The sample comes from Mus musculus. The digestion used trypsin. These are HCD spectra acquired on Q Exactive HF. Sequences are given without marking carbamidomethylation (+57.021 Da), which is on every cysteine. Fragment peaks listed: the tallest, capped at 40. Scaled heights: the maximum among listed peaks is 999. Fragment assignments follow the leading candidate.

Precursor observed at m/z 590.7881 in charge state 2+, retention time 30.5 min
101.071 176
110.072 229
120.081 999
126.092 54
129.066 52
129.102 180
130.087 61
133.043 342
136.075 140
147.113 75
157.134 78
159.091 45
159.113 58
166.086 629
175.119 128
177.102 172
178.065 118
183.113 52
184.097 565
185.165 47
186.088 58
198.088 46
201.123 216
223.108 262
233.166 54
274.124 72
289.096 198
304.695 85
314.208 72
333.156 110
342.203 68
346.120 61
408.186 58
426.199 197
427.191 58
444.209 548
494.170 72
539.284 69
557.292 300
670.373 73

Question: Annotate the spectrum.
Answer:
* 166.086 = y1+ +F
* 223.108 = y2+ +G
* 444.209 = b3+ +NTK(succ)
* 557.292 = b4+ +I
* 670.373 = b5+ +I
* 333.156 = y3-H2O+
* 494.170 = y4-NH3+
* 198.088 = b2-H2O+
* 426.199 = b3-H2O+
* 539.284 = b4-H2O+
* 186.088 = int(QG)
* 274.124 = int(IC)
* 289.096 = int(CQ)
* 314.208 = int(K(succ)I-CO)
* 342.203 = int(K(succ)I)
* 346.120 = int(CQG)
* 101.071 = Imm-Q
* 120.081 = Imm-F
* 133.043 = Imm-C(cam)

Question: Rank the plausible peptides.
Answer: {"NTK(succ)IICQGF": "90%"}

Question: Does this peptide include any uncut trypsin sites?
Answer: It has none.

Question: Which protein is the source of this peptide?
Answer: Succinate--CoA ligase [ADP/GDP-forming] subunit alpha, mitochondrial (Suclg1, Q9WUM5), residues 55 to 63.